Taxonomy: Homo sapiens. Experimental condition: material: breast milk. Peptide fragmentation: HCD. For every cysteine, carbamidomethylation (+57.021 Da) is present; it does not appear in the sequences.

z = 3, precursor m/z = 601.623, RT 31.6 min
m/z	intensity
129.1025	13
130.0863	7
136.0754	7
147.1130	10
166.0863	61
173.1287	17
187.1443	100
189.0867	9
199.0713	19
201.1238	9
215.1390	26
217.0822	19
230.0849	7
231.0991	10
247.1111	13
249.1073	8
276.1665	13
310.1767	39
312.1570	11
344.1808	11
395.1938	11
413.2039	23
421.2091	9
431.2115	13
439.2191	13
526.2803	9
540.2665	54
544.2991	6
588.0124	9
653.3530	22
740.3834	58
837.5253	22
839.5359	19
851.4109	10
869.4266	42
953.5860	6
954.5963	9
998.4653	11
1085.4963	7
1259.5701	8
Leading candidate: TIESLSSSEESITEYK
Certainty: 99%
Modified residues: none; Elemental formula: C76H123N17O33; Calculated monoisotopic mass: 1801.8469 Da; Explained intensity: 74%; Cleavages seen: 14 of 15; From protein: Beta-casein (CSN2, P05814); Protein positions: 18-33; Neutral mass: 1801.847 Da; Order not shown by the fragments: none
Peak identities: a2 = 187.14; y6 = 740.38; y4 = 540.27; y7 = 869.43; y2 = 310.18; b2 = 215.14; b4-H2O = 413.20; y5 = 653.35; ES internal = 217.08; ES-H2O internal = 199.07; SL-CO internal = 173.13; y1-H2O = 129.10; y3 = 439.22; b4 = 431.21; y8 = 998.47; b3 = 344.18; y1 = 147.11; y15^2+ = 851.41; TE internal = 231.10; SL internal = 201.12; ES-CO internal = 189.09; y3-H2O = 421.21; y11 = 1259.57; y1-NH3 = 130.09; y9 = 1085.50; Imm-Y = 136.08; b5 = 544.30